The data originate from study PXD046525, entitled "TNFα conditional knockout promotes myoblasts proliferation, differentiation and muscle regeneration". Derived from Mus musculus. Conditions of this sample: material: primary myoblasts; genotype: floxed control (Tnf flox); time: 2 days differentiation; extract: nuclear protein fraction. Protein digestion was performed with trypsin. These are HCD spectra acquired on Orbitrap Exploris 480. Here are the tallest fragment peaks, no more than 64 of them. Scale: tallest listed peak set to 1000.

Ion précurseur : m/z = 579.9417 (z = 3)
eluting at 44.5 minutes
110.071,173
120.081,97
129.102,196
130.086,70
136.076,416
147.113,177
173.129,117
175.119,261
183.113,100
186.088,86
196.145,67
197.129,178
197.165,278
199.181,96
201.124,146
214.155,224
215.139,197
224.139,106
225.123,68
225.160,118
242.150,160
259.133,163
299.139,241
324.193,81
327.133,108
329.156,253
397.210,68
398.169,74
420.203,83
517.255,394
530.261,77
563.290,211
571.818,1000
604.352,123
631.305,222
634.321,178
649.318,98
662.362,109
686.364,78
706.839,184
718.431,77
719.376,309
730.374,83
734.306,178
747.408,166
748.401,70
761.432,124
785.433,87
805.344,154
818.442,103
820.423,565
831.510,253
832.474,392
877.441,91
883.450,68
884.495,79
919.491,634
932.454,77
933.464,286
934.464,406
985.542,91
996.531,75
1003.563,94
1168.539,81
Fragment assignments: 175.119: y1 +R, 420.203: y4 +AAC, 517.255: y5 +P, 259.133: y5^2, 631.305: y6 +N, 734.306: y7 +C, 805.344: y8 +A, 649.318: b6, 933.464: b9 +VGQ, 530.261: b5-H2O, 730.374: b7-H2O, 136.076: immonium Y
Sequence: SPYTVTVGQACNPAACR
Assignment confidence: confident
Next best: none
PTMs: none
Theoretical neutral mass: 1736.7974 Da
Bond coverage: 7 of 16
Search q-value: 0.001
Protein match: Filamin-A (Flna, Q8BTM8)
Residues: 468-484